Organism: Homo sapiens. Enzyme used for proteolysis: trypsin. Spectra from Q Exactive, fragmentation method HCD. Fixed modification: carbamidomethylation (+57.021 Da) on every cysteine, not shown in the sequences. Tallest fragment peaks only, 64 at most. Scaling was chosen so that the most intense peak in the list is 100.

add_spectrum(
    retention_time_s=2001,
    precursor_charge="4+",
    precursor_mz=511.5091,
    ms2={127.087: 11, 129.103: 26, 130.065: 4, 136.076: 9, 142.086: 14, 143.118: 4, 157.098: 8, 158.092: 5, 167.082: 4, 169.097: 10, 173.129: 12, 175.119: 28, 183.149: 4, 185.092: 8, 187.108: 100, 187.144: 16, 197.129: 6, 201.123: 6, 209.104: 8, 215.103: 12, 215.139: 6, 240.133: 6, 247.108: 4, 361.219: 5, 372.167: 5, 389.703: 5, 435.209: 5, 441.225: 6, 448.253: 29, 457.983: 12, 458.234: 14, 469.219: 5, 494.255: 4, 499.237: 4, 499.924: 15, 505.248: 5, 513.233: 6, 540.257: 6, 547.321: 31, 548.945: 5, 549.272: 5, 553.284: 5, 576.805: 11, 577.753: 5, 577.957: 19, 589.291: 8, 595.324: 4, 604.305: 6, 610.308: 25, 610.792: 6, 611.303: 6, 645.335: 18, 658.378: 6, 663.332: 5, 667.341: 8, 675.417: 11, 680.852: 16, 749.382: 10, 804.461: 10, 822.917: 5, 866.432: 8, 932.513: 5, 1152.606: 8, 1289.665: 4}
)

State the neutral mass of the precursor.
2042.007 Da. Working: subtract the proton mass 1.00728 from the m/z, then multiply by 4.

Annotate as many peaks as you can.
187.108 a(2); 547.321 y(5); 448.253 y(4); 175.119 y(1); 610.308 y(16)+++; 577.957 y(15)+++; 645.335 y(11)++; 680.852 y(12)++; 499.924 y(13)+++; 458.234 y(16)++++ isotope; 215.103 b(2); 457.983 y(16)++++; 675.417 y(6); 576.805 y(10)++; 804.461 y(7); 749.382 y(13)++; 136.076 immonium Y; 209.104 internal HA; 1152.606 y(10); 157.098 internal PS-CO; 866.432 y(15)++; 185.092 internal PS; 540.257 internal PSFHA; 197.129 internal VP; 932.513 y(8); 158.092 y(1)-NH3; 361.219 y(3); 822.917 y(14)++; 469.219 internal PSFH; 372.167 internal SFH; 548.945 y(14)+++; 1289.665 y(11); 167.082 internal PS-H2O

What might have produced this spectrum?
DVPSFHAHGYQEKVSSVR [99%]